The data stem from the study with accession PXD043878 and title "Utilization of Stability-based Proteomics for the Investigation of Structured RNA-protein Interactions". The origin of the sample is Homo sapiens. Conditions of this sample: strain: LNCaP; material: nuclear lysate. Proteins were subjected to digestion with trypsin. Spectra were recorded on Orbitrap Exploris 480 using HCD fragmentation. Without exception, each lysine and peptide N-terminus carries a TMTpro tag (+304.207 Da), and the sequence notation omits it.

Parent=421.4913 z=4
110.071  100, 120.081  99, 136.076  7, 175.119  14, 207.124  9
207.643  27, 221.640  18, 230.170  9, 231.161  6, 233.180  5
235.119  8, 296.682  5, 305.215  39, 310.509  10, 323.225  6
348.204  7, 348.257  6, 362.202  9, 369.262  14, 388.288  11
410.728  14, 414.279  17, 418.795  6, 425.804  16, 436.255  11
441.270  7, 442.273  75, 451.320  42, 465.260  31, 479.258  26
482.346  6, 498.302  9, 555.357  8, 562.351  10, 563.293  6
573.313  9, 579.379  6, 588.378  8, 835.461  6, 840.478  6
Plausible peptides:
#1 RMMPHFQK | 99%
Mods: only the fixed ones
Molecular formula: C63[13C]14H125N17[15N]4O16S2
Theoretical neutral mass: 1681.9406 Da
Mass error: -2.7 ppm
Share of listed intensity explained: 51%
Source protein: Protein disulfide-isomerase A5 (PDIA5, Q14554)
Organism: Homo sapiens
Fragment assignments:
imm H 110.071
imm F 120.081
y1+ 451.320
tag ion 305.215
b5++ 479.258
b4++ 410.728
y2-NH3+ 562.351
b3++ 362.202
int. PH-CO 207.124
int. PH 235.119
b1++ 231.161
y2+ 579.379
b2++ 296.682